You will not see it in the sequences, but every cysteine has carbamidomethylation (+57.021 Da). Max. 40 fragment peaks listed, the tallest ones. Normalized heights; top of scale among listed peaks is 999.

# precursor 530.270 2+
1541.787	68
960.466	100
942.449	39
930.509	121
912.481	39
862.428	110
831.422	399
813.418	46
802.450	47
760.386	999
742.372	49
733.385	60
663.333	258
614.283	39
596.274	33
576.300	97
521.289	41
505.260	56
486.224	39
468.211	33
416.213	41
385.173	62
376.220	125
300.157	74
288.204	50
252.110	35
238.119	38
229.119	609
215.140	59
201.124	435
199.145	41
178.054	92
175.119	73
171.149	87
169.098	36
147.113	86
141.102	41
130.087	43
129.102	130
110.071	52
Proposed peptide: VEAPSAETQK
How sure: 99%
Mods: none | Calculated mass: 1058.5244 Da | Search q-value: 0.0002 | Precursor neutral mass: 1058.525 Da | Stretches of unproven order: T8-Q9
Fragment annotation:
1541.787	68 <unassigned>
960.466	100 <y9>
942.449	39 <y9-H2O>
930.509	121 <unassigned>
912.481	39 <unassigned>
862.428	110 <unassigned>
831.422	399 <y8>
813.418	46 <y8-H2O>
802.450	47 <unassigned>
760.386	999 <y7>
742.372	49 <y7-H2O>
733.385	60 <unassigned>
663.333	258 <y6>
614.283	39 <internal PSAETQ>
596.274	33 <unassigned>
576.300	97 <y5>
521.289	41 <unassigned>
505.260	56 <y4>
486.224	39 <internal PSAET>
468.211	33 <unassigned>
416.213	41 <y8++>
385.173	62 <internal EAPS>
376.220	125 <y3>
300.157	74 <b3>
288.204	50 <unassigned>
252.110	35 <unassigned>
238.119	38 <unassigned>
229.119	609 <b2>
215.140	59 <unassigned>
201.124	435 <a2>
199.145	41 <unassigned>
178.054	92 <unassigned>
175.119	73 <unassigned>
171.149	87 <unassigned>
169.098	36 <internal AP>
147.113	86 <y1>
141.102	41 <internal AP-CO>
130.087	43 <y1-NH3>
129.102	130 <y1-H2O>
110.071	52 <unassigned>

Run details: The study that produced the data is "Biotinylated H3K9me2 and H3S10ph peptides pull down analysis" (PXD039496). The specimen is from Mus musculus. Sample conditions: strain: EGFP-SSC cell line; material: spermatogonial stem cell lysate; time: 48 h differentiation co-culture; extract: biotin-streptavidin peptide pull-down, on-bead digest. Enzyme used for proteolysis: trypsin. Data were collected on Orbitrap Fusion Lumos. These are deconvoluted peaks, so an ion of higher charge, the precursor included, can appear at its 1+ m/z.